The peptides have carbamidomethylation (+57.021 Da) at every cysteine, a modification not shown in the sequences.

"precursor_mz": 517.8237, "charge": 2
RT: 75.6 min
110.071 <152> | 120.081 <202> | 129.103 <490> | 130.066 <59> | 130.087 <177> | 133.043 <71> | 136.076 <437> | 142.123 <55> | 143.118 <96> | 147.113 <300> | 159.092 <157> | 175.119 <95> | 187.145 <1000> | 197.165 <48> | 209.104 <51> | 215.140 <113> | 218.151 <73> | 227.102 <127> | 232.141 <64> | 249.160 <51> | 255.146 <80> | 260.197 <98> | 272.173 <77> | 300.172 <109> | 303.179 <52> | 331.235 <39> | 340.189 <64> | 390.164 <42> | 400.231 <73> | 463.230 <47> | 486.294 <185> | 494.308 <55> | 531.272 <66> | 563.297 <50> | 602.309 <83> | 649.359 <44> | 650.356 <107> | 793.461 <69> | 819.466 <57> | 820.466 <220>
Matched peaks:
mz,ion
129.103,y1-H2O
130.087,y1-NH3
136.076,immonium Y
147.113,y1
159.092,immonium W
218.151,y2
331.235,y3
793.461,y6
First choice: KLWIYLAK
Certainty: confident, 99%
Formula: C53H83N11O10 | Error: +0.4 ppm | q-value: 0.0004 | Organism: Bombyx mori | Precursor neutral mass: 1033.633 Da | Stretches of unproven order: K1-L2, W3-Y5

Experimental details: Species sampled: Bombyx mori. The sample: material: whole animal; time: pupa, day 3 post-pupation; stage: pupa. Protease for the digest: trypsin. MS/MS on Orbitrap Exploris 480, fragmentation by HCD.